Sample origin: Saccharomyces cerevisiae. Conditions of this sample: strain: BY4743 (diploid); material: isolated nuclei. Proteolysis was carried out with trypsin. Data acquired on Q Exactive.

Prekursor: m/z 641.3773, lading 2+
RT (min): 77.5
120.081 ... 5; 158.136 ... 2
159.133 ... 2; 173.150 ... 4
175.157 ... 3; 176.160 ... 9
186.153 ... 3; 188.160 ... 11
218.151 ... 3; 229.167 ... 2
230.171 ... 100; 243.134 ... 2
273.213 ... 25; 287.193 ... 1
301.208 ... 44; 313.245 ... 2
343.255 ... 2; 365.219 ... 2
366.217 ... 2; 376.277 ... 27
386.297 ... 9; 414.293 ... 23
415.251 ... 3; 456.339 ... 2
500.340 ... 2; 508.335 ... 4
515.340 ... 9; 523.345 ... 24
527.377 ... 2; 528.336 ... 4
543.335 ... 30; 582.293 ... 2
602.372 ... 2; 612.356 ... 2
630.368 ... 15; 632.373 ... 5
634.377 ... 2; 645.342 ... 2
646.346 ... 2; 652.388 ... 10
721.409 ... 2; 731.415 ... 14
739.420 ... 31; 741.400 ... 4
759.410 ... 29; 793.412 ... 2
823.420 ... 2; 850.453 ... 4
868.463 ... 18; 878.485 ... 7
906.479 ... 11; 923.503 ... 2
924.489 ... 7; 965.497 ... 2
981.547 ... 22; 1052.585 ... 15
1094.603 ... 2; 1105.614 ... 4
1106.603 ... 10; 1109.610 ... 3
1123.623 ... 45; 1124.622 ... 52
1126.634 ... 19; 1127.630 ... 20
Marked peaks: y(1) +K(tmt) (376.277) | y(2) +F (523.345) | y(3) +E (652.388) | y(4) +S (739.420) | y(5) +E (868.463) | y(6) +L (981.547) | b(1) +(tmt)-A (301.208) | b(2) +L (414.293) | b(3) +E (543.335) | b(4) +S (630.368) | b(5) +E (759.410) | b(6) +F (906.479) | y(3)-H2O (634.377) | y(4)-H2O (721.409) | y(5)-H2O (850.453) | b(4)-H2O (612.356) | b(5)-H2O (741.400) | a(1) (273.213) | a(2) (386.297) | a(3) (515.340) | a(4) (602.372) | a(5) (731.415) | a(6) (878.485) | precursor-H2O 2+ (632.373) | internal-LE (243.134) | imm. F (120.081) | cleaved tag (230.171)
Leading candidate: (tmt)-ALESEFK(tmt) (prob. 98%)
Chemical formula: C53[13C]8H98N10[15N]2O17; Monoisotopic mass: 1280.7382 Da; Error: +1.4 ppm; Explained intensity: 65%; Cleavages seen: 6 of 6; From protein: Serine hydroxymethyltransferase, cytosolic (SHM2, P37291); Observed mass: 1280.740 Da